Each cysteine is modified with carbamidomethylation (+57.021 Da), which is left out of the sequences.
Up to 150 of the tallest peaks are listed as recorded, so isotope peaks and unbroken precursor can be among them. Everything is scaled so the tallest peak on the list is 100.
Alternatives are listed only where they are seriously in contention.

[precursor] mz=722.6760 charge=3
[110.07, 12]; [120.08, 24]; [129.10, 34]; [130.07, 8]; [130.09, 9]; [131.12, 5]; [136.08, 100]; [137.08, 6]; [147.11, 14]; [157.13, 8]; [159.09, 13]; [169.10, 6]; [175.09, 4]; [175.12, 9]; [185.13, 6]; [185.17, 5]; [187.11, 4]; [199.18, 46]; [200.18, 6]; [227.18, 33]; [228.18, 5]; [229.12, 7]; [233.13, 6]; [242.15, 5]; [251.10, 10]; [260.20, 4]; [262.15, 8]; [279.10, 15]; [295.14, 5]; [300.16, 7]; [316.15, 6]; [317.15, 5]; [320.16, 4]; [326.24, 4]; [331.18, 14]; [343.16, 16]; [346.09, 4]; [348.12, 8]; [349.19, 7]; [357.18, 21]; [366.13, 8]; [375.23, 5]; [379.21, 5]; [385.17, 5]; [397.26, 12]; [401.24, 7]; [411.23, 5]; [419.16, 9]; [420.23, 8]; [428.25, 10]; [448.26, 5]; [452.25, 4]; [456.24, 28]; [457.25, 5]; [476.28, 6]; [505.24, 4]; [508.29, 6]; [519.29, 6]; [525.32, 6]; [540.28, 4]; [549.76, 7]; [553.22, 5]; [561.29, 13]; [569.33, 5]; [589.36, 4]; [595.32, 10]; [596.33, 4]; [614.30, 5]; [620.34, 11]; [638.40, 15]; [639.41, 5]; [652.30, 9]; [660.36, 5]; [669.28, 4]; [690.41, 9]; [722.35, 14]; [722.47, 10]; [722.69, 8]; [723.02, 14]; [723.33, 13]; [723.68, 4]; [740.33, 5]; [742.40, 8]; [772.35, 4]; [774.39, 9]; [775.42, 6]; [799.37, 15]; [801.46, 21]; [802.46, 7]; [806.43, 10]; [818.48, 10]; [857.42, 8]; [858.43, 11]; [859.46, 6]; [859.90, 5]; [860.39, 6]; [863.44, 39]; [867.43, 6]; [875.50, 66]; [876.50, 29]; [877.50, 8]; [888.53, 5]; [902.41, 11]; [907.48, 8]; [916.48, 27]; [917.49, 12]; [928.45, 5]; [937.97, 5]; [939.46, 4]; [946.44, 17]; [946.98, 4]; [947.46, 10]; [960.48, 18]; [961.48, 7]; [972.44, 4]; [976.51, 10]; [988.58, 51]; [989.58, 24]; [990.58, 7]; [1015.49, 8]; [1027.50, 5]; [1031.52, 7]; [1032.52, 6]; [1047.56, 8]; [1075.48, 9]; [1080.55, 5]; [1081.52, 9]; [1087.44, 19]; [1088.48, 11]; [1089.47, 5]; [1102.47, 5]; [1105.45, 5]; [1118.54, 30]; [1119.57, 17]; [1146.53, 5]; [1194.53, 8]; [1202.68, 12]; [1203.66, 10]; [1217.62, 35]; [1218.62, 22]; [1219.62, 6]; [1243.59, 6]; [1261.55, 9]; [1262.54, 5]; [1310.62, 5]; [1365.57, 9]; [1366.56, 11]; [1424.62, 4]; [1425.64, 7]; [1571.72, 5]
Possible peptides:
1. KYGVFFDDDYDYLQHLK: firm
PTMs: none
Theoretical neutral mass: 2165.0106 Da
Mass error: -2.0 ppm
Cleavages seen: 14 of 16
Order not shown by the fragments: K1-G3
What each peak is: imm H (110.07) | imm F (120.08) | y1-H2O (129.10) | y1-NH3 (130.09) | imm Y (136.08) | imm Y M+1 (137.08) | y1 (147.11) | y2 (260.20) | internal-YGV (320.16) | b3-H2O (331.18) | internal-DDD (346.09) | b3 (349.19) | internal-LQH (379.21) | y3 (397.26) | y6++ (401.24) | b4 (448.26) | y4-NH3 (508.29) | y4 (525.32) | y8++ (540.28) | b5 (595.32) | b5 M+1 (596.33) | y5 (638.40) | y5 M+1 (639.41) | b6 (742.40) | y6 (801.46) | b7 (857.42) | y13++ (859.90) | y13++ M+1 (860.39) | y7 (916.48) | y7 M+1 (917.49) | b8 (972.44) | b11 (1365.57) | b11 M+1 (1366.56) | y11 (1424.62) | y11 M+1 (1425.64) | y12 (1571.72)

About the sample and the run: The sample comes from Homo sapiens. Recorded for this sample: material: cell lysate affinity pull-down. The enzyme used for digestion was trypsin. The peptide ions were fragmented by HCD; the mass spectrometer was Q Exactive Plus.